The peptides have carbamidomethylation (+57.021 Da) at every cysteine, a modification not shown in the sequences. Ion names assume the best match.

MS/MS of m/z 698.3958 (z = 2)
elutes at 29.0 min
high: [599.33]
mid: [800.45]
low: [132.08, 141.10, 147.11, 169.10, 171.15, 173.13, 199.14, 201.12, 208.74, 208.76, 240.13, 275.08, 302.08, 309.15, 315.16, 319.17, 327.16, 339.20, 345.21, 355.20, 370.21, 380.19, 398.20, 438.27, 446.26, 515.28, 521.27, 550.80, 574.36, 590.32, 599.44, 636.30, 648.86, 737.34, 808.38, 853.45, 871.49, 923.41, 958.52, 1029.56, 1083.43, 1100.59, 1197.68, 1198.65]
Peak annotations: 141.10: internal PA-CO, 147.11: y1, 169.10: internal PA, 171.15: a2, 199.14: b2, 240.13: internal PAA, 327.16: internal PAAS, 339.20: internal VPAA, 345.21: y3, 355.20: internal PEK, 398.20: internal PAASA, 438.27: b5, 446.26: y4, 515.28: y10 2+, 550.80: y11 2+, 574.36: y5, 590.32: y12-H2O 2+, 599.33: y12 2+, 648.86: y13 2+, 800.45: y7, 871.49: y8, 958.52: y9, 1029.56: y10, 1100.59: y11
Best hit: VVPAASAPEKTPTK [0.99]
Mass error: +0.1 ppm
Share of listed intensity explained: 72%
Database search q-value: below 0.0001
From protein: Preprotein translocase subunit YajC (BSQ49_03580, A0A3Q8C913)
Residues: 85-98
Order taken from the database: P8-E9, P12-T13

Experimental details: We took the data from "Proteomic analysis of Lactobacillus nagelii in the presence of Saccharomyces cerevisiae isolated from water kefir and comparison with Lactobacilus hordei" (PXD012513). Recorded for this sample: organism: Liquorilactobacillus hordei; strain: TMW 1.1822; material: whole culture cells; treatment: none (single culture); time: 10 hour; medium: water kefir medium. Digestion was done with trypsin. Spectra were recorded on Q Exactive HF using HCD fragmentation.